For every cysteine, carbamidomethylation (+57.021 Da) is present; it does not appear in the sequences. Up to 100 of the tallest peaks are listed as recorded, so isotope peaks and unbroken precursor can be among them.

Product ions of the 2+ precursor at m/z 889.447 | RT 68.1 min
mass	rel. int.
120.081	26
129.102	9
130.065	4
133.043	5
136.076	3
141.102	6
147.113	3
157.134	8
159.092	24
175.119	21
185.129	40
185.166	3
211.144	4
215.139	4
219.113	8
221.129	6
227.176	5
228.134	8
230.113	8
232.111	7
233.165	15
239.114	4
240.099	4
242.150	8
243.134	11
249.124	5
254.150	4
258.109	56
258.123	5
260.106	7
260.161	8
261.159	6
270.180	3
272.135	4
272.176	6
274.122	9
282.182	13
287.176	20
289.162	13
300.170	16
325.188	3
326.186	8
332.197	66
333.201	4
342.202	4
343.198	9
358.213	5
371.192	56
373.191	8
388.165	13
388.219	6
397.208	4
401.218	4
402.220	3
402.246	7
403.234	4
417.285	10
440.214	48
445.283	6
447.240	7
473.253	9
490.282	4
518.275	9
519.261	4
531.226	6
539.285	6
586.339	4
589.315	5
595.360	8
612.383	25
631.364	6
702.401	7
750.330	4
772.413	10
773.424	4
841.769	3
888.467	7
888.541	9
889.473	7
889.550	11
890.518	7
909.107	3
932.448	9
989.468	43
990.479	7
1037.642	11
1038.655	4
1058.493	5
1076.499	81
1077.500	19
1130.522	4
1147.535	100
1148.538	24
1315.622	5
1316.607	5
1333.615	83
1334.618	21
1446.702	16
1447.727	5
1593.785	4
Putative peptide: IAFLWASGCCPLLNR (secure, 99%)
PTMs: only the fixed ones
Explained intensity: 61%
Bonds covered: 12 of 14
Protein: Baculoviral IAP repeat-containing protein 1 (NAIP, Q13075)
Position in protein: 483-497
Neutral mass: 1776.879 Da
Peak labels:
* 120.081 = immonium F
* 133.043 = immonium C(cam)
* 157.134 = a_2
* 159.092 = immonium W
* 175.119 = y_1
* 185.129 = b_2
* 211.144 = internal PL
* 219.113 = internal AF
* 227.176 = internal LL
* 228.134 = internal LN
* 233.165 = internal FL-CO
* 258.123 = internal WA
* 261.159 = internal FL
* 272.135 = y_2-NH3
* 272.176 = internal LW-CO
* 289.162 = y_2
* 300.170 = internal LW
* 332.197 = b_3
* 333.201 = b_3 iso1
* 402.246 = y_3
* 417.285 = a_4
* 445.283 = b_4
* 447.240 = internal FLW
* 518.275 = internal AFLW
* 595.360 = y_5-NH3
* 612.383 = y_5
* 631.364 = b_5
* 702.401 = b_6
* 772.413 = y_6
* 932.448 = y_7
* 989.468 = y_8
* 990.479 = y_8 iso1
* 1058.493 = y_9-H2O
* 1076.499 = y_9
* 1077.500 = y_9 iso1
* 1147.535 = y_10
* 1148.538 = y_10 iso1
* 1333.615 = y_11
* 1334.618 = y_11 iso1
* 1446.702 = y_12

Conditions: Sample organism: Homo sapiens. The digestion used trypsin. Note that fragmentation was by HCD.